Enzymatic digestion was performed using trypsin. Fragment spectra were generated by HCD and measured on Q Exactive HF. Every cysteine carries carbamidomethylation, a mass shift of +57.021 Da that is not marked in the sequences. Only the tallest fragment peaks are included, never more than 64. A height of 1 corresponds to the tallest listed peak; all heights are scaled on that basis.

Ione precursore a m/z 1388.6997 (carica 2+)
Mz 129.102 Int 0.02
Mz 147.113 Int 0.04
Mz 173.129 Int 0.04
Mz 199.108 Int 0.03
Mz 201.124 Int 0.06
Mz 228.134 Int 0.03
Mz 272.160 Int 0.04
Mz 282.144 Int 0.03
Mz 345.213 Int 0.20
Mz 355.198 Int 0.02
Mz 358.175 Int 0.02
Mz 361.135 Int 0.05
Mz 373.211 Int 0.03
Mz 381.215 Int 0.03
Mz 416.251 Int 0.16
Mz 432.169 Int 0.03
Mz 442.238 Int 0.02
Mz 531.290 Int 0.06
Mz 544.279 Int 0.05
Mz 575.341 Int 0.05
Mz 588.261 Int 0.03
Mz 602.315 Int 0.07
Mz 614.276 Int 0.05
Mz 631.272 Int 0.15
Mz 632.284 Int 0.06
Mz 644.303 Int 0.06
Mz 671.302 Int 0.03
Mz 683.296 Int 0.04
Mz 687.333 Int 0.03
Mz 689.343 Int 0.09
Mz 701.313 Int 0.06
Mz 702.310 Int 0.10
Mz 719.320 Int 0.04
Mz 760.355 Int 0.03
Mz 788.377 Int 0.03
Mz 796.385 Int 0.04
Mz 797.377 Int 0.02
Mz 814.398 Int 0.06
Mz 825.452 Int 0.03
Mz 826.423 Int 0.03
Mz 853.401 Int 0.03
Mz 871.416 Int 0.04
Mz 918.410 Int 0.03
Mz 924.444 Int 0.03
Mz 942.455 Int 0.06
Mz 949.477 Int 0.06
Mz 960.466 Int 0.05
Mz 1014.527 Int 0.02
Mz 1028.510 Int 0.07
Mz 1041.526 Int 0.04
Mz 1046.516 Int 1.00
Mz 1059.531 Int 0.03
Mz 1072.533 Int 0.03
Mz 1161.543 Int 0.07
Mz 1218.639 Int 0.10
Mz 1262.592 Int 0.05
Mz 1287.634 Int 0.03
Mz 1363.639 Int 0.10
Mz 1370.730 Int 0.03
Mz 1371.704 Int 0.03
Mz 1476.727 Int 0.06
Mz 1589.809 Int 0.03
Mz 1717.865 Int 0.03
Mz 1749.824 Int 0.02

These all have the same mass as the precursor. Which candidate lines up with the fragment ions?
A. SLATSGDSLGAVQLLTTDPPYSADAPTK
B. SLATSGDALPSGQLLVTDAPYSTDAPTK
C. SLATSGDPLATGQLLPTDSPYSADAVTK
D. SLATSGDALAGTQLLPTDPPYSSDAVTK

Option A. The counts of b and y ions that match are 19 for A, 7 for B, 6 for C and 5 for D.

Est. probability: 99%
Peak labels: 1046.52: y10 | 345.21: y3 | 416.25: y4 | 631.27: int(PPYSAD) | 1363.64: y13 | 689.34: y7 | 1161.54: y11 | 602.32: y6 | 1028.51: y10-18 | 201.12: b2 | 701.31: b8-18 | 632.28: b7 | 814.40: b9-18 | 942.46: b11-18 | 1476.73: y14 | 1262.59: y12 | 960.47: b11 | 361.14: int(TSGD) | 614.28: b7-18 | 871.42: b10-18 | 147.11: y1 | 1041.53: b12-18 | 272.16: b3 | 173.13: a2 | 719.32: b8 | 373.21: b4 | 1589.81: y15 | 1059.53: b12 | 228.13: int(VQ) | 1717.87: y16 | 199.11: int(PT) | 129.10: y1-18 | 358.18: int(PPY) | 355.20: b4-18